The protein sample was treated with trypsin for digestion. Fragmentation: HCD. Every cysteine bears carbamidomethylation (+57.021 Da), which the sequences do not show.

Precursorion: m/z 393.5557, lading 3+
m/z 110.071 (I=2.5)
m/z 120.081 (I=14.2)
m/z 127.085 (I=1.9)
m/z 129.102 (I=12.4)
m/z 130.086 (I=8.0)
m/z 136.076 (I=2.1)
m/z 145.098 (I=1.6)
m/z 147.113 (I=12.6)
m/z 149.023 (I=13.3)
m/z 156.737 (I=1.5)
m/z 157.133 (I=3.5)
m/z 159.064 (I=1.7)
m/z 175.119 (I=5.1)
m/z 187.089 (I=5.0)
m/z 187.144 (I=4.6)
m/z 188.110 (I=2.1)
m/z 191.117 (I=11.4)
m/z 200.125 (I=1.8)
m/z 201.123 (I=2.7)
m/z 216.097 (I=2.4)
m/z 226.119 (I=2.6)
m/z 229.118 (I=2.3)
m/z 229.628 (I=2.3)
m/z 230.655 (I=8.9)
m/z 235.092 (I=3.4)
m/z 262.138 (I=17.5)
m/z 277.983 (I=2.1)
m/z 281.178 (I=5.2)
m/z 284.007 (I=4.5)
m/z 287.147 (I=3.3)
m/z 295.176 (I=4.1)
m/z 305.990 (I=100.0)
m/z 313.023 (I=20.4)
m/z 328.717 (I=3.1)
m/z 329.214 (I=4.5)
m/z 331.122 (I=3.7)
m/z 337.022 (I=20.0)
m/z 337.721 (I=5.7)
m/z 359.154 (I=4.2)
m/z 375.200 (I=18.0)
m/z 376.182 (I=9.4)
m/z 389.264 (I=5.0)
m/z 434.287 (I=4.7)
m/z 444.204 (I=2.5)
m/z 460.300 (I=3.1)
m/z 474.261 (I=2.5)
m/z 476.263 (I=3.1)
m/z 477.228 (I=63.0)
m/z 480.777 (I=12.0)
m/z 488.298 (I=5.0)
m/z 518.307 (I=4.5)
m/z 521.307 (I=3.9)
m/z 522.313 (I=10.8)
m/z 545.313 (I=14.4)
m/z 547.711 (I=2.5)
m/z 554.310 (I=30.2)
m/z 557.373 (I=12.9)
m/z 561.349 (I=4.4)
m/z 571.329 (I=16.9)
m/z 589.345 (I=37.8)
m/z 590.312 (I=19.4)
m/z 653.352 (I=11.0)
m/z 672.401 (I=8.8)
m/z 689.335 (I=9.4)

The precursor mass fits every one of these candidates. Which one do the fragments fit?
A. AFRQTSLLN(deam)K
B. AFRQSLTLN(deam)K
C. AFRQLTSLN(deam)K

It is B, AFRQSLTLN(deam)K. Matched b and y ions per candidate: 6 for A, 9 for B and 5 for C.

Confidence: 0.98
Matched peaks:
m/z 589.345: y5
m/z 554.310: y9(2+)
m/z 590.312: b5
m/z 262.138: y2
m/z 545.313: y9-H2O(2+)
m/z 120.081: Imm-F
m/z 147.113: y1
m/z 129.102: y1-H2O
m/z 480.777: y8(2+)
m/z 191.117: a2
m/z 130.086: y1-NH3
m/z 295.176: y5(2+)
m/z 287.147: b5-NH3(2+)
m/z 476.263: y4
m/z 188.110: b3(2+)